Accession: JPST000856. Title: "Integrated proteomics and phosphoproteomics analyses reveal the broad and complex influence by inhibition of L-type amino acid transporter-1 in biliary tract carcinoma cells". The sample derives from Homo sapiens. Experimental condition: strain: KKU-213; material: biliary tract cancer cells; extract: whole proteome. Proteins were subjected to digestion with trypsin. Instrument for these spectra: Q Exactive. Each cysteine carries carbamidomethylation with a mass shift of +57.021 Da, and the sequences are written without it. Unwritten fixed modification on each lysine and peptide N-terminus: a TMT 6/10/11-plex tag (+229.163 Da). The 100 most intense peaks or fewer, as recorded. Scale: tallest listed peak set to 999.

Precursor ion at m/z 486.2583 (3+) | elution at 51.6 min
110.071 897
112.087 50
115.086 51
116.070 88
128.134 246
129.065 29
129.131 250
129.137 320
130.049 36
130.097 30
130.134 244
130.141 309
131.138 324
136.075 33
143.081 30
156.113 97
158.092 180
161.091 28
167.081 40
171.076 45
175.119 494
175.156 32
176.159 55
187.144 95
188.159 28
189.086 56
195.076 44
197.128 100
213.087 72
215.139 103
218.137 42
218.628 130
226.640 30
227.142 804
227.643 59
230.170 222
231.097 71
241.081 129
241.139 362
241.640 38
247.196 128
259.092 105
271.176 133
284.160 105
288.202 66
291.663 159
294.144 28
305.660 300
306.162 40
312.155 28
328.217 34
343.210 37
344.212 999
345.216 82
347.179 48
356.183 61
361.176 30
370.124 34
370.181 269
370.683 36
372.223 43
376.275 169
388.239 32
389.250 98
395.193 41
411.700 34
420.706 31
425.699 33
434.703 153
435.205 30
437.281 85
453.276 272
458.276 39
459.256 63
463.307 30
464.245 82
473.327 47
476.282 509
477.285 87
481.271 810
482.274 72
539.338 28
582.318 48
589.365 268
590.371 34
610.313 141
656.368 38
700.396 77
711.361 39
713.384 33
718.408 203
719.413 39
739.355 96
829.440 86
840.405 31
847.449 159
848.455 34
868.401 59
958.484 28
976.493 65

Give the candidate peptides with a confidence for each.
NHEEEISTLR
How sure: 99%

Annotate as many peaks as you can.
110.071 → H immonium
112.087 → R-NH3 immonium
128.134 → tag reporter
129.131 → tag reporter
129.137 → tag reporter
130.134 → tag reporter
130.141 → tag reporter
131.138 → tag reporter
158.092 → y1-NH3
161.091 → internal ST-CO
171.076 → internal ST-H2O
175.119 → y1
187.144 → internal TL-CO
189.086 → internal ST
197.128 → internal TL-H2O
215.139 → internal TL
230.170 → tag ion
231.097 → internal EE-CO
241.081 → internal EE-H2O
241.139 → b2(2+)
241.640 → b2(2+) M+1
259.092 → internal EE
271.176 → y2-NH3
288.202 → y2
305.660 → b3(2+)
306.162 → b3(2+) M+1
344.212 → b1
345.216 → b1 M+1
361.176 → b4-H2O(2+)
370.181 → b4(2+)
370.683 → b4(2+) M+1
372.223 → y3-NH3
389.250 → y3
425.699 → b5-H2O(2+)
434.703 → b5(2+)
435.205 → b5(2+) M+1
453.276 → a2
458.276 → y4-H2O
459.256 → y4-NH3
464.245 → b2-NH3
476.282 → y4
477.285 → y4 M+1
481.271 → b2
482.274 → b2 M+1
582.318 → a3
589.365 → y5
590.371 → y5 M+1
610.313 → b3
700.396 → y6-H2O
711.361 → a4
718.408 → y6
719.413 → y6 M+1
739.355 → b4
829.440 → y7-H2O
840.405 → a5
847.449 → y7
848.455 → y7 M+1
868.401 → b5
958.484 → y8-H2O
976.493 → y8

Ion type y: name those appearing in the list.
y1, y2, y3, y4, y5, y6, y7 and y8.

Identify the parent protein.
Keratin, type I cytoskeletal 19 (KRT19, P08727), residues 217 to 226.